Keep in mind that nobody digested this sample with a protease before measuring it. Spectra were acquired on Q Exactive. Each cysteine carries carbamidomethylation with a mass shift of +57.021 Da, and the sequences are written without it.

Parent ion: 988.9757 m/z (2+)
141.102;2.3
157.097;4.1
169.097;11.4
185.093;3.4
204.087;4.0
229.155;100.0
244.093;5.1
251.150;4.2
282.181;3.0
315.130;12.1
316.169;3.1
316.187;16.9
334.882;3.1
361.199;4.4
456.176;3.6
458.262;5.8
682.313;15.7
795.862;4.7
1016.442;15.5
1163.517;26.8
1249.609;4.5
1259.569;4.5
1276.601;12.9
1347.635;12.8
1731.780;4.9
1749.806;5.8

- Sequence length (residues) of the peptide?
  The peptide has 18 residues.

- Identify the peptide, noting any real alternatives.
  1. HLQSTDYGNFLANEASPL, high, 99%

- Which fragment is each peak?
  internal-SP-CO 157.097
internal-SP 185.093
y2 229.155
internal-NE 244.093
b2 251.150
internal-ANE 315.130
y3 316.187
b3-H2O 361.199
b6 682.313
b14++ 795.862
b9 1016.442
b10 1163.517
b11-NH3 1259.569
b11 1276.601
b12 1347.635

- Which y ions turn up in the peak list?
  y2 and y3.

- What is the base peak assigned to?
  m/z 229.155 is identified as y2, representing the last 2 residues (PL), charge 1+.

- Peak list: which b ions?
  b2, b6, b9, b10, b11, b12 and b14.

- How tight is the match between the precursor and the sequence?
  Theoretical m/z 988.9711; mass error +4.7 ppm.